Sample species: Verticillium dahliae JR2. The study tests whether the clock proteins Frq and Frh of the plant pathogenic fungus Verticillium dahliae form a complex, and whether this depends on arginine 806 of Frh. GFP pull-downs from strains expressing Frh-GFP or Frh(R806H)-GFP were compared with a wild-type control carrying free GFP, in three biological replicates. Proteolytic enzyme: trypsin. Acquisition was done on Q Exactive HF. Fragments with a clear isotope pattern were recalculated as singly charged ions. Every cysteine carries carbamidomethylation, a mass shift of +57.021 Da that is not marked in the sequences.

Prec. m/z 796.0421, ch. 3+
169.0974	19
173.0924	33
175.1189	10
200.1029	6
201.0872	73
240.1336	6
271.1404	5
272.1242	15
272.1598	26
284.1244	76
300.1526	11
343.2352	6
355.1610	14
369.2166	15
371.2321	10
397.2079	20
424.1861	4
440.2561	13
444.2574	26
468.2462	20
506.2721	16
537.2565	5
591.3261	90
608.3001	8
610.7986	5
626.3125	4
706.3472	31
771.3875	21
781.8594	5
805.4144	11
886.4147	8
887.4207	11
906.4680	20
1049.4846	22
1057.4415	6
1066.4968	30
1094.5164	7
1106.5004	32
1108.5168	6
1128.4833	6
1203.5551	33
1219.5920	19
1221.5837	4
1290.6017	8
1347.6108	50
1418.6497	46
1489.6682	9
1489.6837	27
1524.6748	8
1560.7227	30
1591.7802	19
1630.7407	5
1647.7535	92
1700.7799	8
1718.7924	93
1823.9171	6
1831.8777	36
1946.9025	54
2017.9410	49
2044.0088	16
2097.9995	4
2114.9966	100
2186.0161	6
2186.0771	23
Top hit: AEAPADLASAAAGSHCTVDFPTAR
Confidence: 99%
Modified residues: only the fixed ones | Precursor neutral mass: 2385.104 Da | Order not shown by the fragments: A1-E2, G13-S14, P21-A23
Marked peaks:
169.0974	19 [internal-AP]
173.0924	33 [a2]
175.1189	10 [y1]
200.1029	6 [internal-AAG]
201.0872	73 [b2]
240.1336	6 [internal-APA]
271.1404	5 [internal-AAAG]
272.1242	15 [b3]
272.1598	26 [internal-LAS]
284.1244	76 [internal-PAD]
300.1526	11 [internal-ADL]
343.2352	6 [unassigned]
355.1610	14 [internal-APAD]
369.2166	15 [unassigned]
371.2321	10 [unassigned]
397.2079	20 [internal-PADL]
424.1861	4 [unassigned]
440.2561	13 [unassigned]
444.2574	26 [y4]
468.2462	20 [internal-PADLA]
506.2721	16 [unassigned]
537.2565	5 [unassigned]
591.3261	90 [y5]
608.3001	8 [unassigned]
610.7986	5 [unassigned]
626.3125	4 [unassigned]
706.3472	31 [y6]
771.3875	21 [unassigned]
781.8594	5 [unassigned]
805.4144	11 [y7]
886.4147	8 [unassigned]
887.4207	11 [unassigned]
906.4680	20 [y8]
1049.4846	22 [unassigned]
1057.4415	6 [unassigned]
1066.4968	30 [y9]
1094.5164	7 [unassigned]
1106.5004	32 [b23++]
1108.5168	6 [unassigned]
1128.4833	6 [unassigned]
1203.5551	33 [y10]
1219.5920	19 [unassigned]
1221.5837	4 [unassigned]
1290.6017	8 [unassigned]
1347.6108	50 [y12]
1418.6497	46 [y13]
1489.6682	9 [unassigned]
1489.6837	27 [y14]
1524.6748	8 [unassigned]
1560.7227	30 [y15]
1591.7802	19 [unassigned]
1630.7407	5 [y16-NH3]
1647.7535	92 [y16]
1700.7799	8 [y17-H2O]
1718.7924	93 [y17]
1823.9171	6 [unassigned]
1831.8777	36 [y18]
1946.9025	54 [y19]
2017.9410	49 [y20]
2044.0088	16 [unassigned]
2097.9995	4 [unassigned]
2114.9966	100 [y21]
2186.0161	6 [y22]
2186.0771	23 [unassigned]